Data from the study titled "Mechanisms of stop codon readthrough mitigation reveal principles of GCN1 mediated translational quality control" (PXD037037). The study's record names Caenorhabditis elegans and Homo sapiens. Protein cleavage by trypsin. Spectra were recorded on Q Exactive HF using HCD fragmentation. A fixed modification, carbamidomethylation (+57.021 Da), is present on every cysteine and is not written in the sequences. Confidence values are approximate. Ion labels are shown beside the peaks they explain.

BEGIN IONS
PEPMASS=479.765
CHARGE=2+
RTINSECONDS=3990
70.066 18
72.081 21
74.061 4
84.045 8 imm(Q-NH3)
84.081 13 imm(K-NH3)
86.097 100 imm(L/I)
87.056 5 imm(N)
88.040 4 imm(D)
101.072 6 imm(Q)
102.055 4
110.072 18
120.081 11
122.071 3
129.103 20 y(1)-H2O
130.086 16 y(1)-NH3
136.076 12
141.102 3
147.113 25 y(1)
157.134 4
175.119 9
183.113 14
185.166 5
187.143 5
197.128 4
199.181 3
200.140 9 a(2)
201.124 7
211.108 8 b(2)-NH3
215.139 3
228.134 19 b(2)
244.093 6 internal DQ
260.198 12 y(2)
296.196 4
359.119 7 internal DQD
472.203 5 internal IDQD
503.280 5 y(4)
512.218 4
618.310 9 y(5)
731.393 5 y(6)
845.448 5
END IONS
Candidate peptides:
#1 LNIDQDIK (almost certain)
Modifications: none; Chemical formula: C41H71N11O15; Calculated monoisotopic mass: 957.5131 Da; Matched intensity: 64%; Bonds covered: 5 of 7; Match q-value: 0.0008; From protein: CUB_2 domain-containing protein (C49C3.9, Q9XUF6); Protein's organism: Caenorhabditis elegans; Order taken from the database: L1-N2, Q5-D6